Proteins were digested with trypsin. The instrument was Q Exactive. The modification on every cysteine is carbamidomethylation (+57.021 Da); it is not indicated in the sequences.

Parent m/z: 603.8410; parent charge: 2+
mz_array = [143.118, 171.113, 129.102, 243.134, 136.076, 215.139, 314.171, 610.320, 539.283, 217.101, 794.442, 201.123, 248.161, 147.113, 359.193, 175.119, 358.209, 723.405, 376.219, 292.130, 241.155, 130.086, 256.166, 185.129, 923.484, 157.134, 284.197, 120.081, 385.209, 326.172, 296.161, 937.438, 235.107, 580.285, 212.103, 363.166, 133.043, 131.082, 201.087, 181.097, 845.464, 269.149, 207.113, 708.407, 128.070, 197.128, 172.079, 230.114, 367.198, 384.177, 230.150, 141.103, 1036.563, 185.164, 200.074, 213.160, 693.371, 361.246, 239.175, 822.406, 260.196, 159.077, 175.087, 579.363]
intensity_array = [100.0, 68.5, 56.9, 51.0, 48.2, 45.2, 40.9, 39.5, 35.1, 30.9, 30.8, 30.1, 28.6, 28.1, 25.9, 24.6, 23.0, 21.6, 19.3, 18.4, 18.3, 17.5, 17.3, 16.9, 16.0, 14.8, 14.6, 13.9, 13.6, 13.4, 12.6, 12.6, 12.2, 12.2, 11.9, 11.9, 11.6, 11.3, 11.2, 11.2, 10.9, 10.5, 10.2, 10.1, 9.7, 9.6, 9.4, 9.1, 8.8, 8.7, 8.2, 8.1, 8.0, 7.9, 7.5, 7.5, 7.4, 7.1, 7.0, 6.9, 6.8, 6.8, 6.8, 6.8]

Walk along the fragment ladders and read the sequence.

The precursor at m/z 603.8410, charge 2+, has a neutral mass of 1205.667 Da.

The y series goes from the C-terminus, and its starting value is water plus a proton (19.018):
y1 147.113: +128.095 = K
y2 248.161: +101.048 = T
y3 376.219: +128.058 = Q
y4 539.283: +163.064 = Y
y5 610.320: +71.037 = A
y6 723.405: +113.085 = L/I
y7 794.442: +71.037 = A
y8 923.484: +129.042 = E
y9 1036.563: +113.079 = L/I
From the end of the y ladder to the whole peptide (MH+): 170.11 = possibly A + V, or G + L/I (order not shown)

b ladder, starting at 1.007 for a proton, read from the N-terminus:
b2 171.113: +170.106 = possibly A + V, or G + L/I (order not shown)
b3 284.197: +113.084 = L/I

The steps fix (170.106 Da)LEALAYQTK, where a mass stands for residues that they leave open. Each L may be isoleucine.

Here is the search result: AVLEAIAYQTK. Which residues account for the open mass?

AV accounts for the 170.106 gap (calc. 170.106).
Calculated mass 1205.666 Da; observed 1205.667 Da.

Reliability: confident
Annotated peaks: {"147.113": "y1", "248.161": "y2", "376.219": "y3", "539.283": "y4", "610.320": "y5", "723.405": "y6", "794.442": "y7", "923.484": "y8", "1036.563": "y9", "171.113": "b2", "284.197": "b3", "129.102": "y1-18", "130.086": "y1-17", "230.150": "y2-18", "358.209": "y3-18", "359.193": "y3-17", "143.118": "a2", "157.134": "internal AI-28", "185.129": "internal AI", "185.164": "internal VL-28", "201.087": "internal EA", "207.113": "internal AY-28", "212.103": "internal QT-18", "213.160": "internal VL", "215.139": "internal LE-28", "230.114": "internal QT", "235.107": "internal AY", "243.134": "internal LE", "256.166": "internal AIA", "292.130": "internal YQ", "296.161": "internal LEA-18", "314.171": "internal LEA", "363.166": "internal AYQ", "385.209": "internal EAIA", "136.076": "immonium Y"}